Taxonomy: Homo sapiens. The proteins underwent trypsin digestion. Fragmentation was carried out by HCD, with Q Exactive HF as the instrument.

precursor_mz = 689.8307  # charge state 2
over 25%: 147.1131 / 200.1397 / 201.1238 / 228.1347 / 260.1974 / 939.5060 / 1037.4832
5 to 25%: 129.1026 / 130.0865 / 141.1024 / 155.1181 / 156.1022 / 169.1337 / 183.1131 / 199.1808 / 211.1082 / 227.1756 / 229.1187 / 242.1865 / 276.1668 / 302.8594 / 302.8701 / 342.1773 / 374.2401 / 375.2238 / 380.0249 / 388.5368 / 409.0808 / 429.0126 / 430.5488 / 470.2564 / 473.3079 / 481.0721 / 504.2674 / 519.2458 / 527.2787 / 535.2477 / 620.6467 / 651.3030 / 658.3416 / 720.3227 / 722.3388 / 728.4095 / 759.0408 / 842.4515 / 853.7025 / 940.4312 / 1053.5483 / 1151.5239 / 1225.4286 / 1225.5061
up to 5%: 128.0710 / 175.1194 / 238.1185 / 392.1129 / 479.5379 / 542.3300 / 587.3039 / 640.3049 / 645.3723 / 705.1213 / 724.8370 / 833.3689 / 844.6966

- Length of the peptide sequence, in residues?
  A total of 11 residues.

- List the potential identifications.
  NINPNWS(ph)VNIK (prob. 99%)

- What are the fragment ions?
  147.1131 (y1) | 260.1974 (y2) | 374.2401 (y3) | 473.3079 (y4) | 640.3049 (y5) | 940.4312 (y7) | 1037.4832 (y8) | 519.2458 (y8++) | 1151.5239 (y9) | 228.1347 (b2) | 342.1773 (b3) | 129.1026 (y1-H2O) | 130.0865 (y1-NH3) | 242.1865 (y2-H2O) | 542.3300 (y5-H3PO4) | 728.4095 (y6-H3PO4) | 842.4515 (y7-H3PO4) | 939.5060 (y8-H3PO4) | 470.2564 (y8-H3PO4++) | 1053.5483 (y9-H3PO4) | 527.2787 (y9-H3PO4++) | 211.1082 (b2-NH3) | 200.1397 (a2)

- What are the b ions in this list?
  b2 and b3.

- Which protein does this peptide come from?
  Serine/threonine-protein kinase DCLK2 (DCLK2, Q8N568), residues 160 to 170.